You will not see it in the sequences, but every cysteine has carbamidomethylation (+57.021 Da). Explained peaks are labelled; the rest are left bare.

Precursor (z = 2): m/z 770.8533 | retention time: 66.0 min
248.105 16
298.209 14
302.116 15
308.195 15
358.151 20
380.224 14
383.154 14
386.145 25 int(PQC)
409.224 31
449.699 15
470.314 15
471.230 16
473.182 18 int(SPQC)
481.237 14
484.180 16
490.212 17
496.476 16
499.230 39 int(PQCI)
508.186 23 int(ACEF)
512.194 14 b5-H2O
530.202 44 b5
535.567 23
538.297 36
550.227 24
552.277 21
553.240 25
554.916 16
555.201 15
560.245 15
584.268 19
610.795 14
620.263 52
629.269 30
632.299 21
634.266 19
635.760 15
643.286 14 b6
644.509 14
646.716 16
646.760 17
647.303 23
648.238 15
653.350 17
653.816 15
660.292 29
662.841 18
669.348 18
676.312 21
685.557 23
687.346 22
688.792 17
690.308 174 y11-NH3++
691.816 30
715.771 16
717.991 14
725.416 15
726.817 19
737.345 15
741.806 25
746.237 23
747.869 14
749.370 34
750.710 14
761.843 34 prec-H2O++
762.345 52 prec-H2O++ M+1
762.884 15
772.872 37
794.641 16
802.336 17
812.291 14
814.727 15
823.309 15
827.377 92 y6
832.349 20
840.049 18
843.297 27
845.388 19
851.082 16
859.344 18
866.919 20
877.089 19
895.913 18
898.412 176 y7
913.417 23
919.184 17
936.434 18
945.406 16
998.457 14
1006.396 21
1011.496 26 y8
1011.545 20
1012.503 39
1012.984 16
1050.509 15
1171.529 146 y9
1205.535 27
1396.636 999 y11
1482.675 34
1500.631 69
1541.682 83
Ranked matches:
#1 GSPQCIACEFIMK - 99%
Chemical formula: C65H105N17O20S3
Calculated mass: 1539.6884 Da
Share of listed intensity explained: 51%
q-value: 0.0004
Order not fixed by the main ion series: G1-S2, P3-Q4, C8-K13

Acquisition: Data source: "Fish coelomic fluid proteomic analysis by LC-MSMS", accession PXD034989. The sample was digested using trypsin. Mass spectrometer used: timsTOF Pro.